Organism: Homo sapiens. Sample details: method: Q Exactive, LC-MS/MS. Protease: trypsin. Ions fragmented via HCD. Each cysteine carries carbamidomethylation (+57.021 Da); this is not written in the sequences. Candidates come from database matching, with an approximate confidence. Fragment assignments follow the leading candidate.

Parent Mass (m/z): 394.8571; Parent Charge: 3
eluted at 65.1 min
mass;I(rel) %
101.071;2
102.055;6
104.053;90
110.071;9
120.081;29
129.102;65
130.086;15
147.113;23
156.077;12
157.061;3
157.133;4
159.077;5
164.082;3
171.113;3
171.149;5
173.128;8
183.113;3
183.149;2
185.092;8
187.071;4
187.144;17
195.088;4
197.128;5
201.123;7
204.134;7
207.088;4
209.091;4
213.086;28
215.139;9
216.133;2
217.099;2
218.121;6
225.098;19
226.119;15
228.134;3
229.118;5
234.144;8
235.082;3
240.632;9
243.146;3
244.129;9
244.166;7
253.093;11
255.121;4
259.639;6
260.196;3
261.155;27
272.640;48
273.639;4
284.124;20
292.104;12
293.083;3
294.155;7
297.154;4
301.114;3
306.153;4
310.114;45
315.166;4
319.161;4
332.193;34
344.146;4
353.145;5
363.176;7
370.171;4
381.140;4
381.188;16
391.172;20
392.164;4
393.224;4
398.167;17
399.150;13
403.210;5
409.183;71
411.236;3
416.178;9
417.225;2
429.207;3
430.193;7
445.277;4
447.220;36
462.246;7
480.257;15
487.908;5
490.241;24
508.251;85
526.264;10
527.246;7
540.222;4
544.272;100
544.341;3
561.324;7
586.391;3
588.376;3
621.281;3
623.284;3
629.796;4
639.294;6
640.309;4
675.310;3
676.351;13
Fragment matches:
- y1, 147.113
- y2, 261.155
- y3, 332.193
- y4, 447.220
- y5, 544.272
- y5++, 272.640
- y6, 675.310
- b2, 253.093
- b3, 310.114
- b4, 409.183
- b5, 508.251
- b6, 639.294
- y1-H2O, 129.102
- y1-NH3, 130.086
- y2-H2O, 243.146
- y2-NH3, 244.129
- y3-NH3, 315.166
- y4-H2O, 429.207
- y4-NH3, 430.193
- y5-H2O, 526.264
- y5-NH3, 527.246
- b2-H2O, 235.082
- b3-H2O, 292.104
- b4-H2O, 391.172
- b5-H2O, 490.241
- b6-H2O, 621.281
- a2, 225.098
- a4, 381.188
- a5, 480.257
- internal DA-CO, 159.077
- internal PD-CO, 185.092
- internal DA, 187.071
- internal HG, 195.088
- internal PD, 213.086
- internal PDA, 284.124
- internal HGV, 294.155
- internal DAN, 301.114
- internal HGVV, 393.224
- internal PDAN, 398.167
- imm. M, 104.053
- imm. H, 110.071
ID: N(+0.98)HGVVMPDANK, firm
Chemical formula: C49H79N15O17S | Intensity explained: 73% | Organism: Homo sapiens | Observed mass: 1181.549 Da